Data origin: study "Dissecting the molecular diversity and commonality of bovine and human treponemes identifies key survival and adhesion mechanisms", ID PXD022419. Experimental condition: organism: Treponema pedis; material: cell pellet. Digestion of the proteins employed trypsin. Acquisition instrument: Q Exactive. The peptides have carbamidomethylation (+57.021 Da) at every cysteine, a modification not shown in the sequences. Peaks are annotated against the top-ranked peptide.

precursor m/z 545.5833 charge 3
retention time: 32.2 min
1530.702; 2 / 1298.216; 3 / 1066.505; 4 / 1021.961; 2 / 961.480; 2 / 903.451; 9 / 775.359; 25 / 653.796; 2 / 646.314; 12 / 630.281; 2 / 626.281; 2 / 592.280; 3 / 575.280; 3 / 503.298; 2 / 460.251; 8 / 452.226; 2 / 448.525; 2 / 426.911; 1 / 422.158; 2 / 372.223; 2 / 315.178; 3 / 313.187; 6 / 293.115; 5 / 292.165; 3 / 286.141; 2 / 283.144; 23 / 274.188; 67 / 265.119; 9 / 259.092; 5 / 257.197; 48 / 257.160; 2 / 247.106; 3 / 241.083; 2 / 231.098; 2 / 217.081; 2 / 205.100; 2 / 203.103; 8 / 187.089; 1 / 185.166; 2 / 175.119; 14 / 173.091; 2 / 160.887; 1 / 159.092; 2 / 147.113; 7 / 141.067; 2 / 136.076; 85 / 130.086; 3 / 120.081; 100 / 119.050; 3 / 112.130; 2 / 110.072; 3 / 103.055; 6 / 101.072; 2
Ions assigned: imm F = 120.081; imm Y = 136.076; y1 = 175.119; internal EE-CO = 231.098; internal EE-H2O = 241.083; y2-NH3 = 257.160; internal EE = 259.092; internal YE-CO = 265.119; y2 = 274.188; a2 = 283.144; internal ADV = 286.141; internal YK = 292.165; internal YE = 293.115; internal YEE = 422.158; y8++ = 452.226; y4 = 460.251; y5 = 575.280; y6 = 646.314; y11-H2O++ = 653.796; y7 = 775.359; y8 = 903.451; y9 = 1066.505
Match: FYEEYKEADADVR (confidence 99%)
Chemical formula: C73H103N17O26
Bond coverage: 8 of 12
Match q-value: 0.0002
Source protein: Uncharacterized protein (TPE_1133, S6A8D3)
Measured neutral mass: 1633.728 Da
Stretches of unproven order: F1-E4, A10-D11